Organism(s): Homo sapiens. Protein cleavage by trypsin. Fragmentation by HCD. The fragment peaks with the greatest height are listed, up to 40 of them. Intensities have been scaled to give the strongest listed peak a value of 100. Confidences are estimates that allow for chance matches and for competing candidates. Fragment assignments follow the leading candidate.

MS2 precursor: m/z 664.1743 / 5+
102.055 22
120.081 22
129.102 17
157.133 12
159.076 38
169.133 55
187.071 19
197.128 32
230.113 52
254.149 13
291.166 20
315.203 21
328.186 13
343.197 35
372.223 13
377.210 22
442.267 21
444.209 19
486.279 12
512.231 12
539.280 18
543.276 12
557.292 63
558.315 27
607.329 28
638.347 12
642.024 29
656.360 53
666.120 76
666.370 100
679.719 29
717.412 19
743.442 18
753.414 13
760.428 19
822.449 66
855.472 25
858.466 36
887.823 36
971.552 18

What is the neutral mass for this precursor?
3315.835 Da, obtained as 5 × (m/z − 1.00728).

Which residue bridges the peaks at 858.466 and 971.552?
The two peaks differ by 113.086; this matches leucine or isoleucine (L/I), residue mass 113.084.

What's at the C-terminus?
Lysine, K.

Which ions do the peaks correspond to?
y(25)(3+) (822.449), b(6) (557.292), internal VP-28 (169.133), b(7) (656.360), b(3) (230.113), b(2) (159.076), y(9) (858.466), y(27)(3+) (887.823), b(4) (343.197), internal VP (197.128), y(20)(3+) (642.024), y(21)(3+) (679.719), y(13)(2+) (607.329), y(26)(3+) (855.472), E immonium (102.055), b(5) (442.267), a(4) (315.203), y(3) (291.166), y(22)(3+) (717.412), internal GE (187.071), y(23)(3+) (760.428), y(8) (743.442), y(10) (971.552), b(6)-18 (539.280), y(1)-18 (129.102), b(8) (753.414), y(8)(2+) (372.223), internal IVD (328.186), internal PVG (254.149), b(7)-18 (638.347), internal PVGEE (512.231), y(10)(2+) (486.279)

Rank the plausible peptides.
1. TGAIVDVPVGEELLGRVVDALGNAIDGKGPIGSK | 0.99

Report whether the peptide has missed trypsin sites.
2, after R16 and K28.

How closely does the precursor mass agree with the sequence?
With a calculated m/z of 664.1680, the error comes to +9.4 ppm.

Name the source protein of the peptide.
ATP synthase F(1) complex subunit alpha, mitochondrial (ATP5F1A, P25705), residues 134 to 167.